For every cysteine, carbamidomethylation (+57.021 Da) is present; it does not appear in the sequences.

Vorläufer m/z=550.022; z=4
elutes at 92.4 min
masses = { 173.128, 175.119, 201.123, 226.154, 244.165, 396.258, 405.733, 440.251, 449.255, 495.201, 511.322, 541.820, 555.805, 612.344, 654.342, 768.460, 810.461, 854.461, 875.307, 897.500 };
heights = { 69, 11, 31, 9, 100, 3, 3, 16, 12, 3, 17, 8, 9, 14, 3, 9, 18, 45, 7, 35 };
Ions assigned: y1+ 175.119 | y7+ 810.461 | y7++ 405.733 | y10++ 555.805 | y11++ 612.344 | b4+ 495.201 | b7+ 875.307
Possible sequences:
- HMPEYCGVISVNPTTHAKR	0.90
Elemental formula: C94H149N29O28S2; Calculated mass: 2196.0568 Da; Intensity explained: 15%; Bond coverage: 6 of 18; Protein: tRNA sulfurtransferase (thiI, Q88CY4); Position in protein: 341-359; Protein's organism: Pseudomonas putida; Precursor neutral mass: 2196.059 Da

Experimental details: Material from Pseudomonas putida KT2440 was analysed. The sample: strain: PaW85 (KT2440 isogenic); material: whole cells; genotype: wild type; medium: M9 glucose + casamino acids; time: mid-log phase. Digest: trypsin. The spectra were recorded on LTQ Orbitrap XL.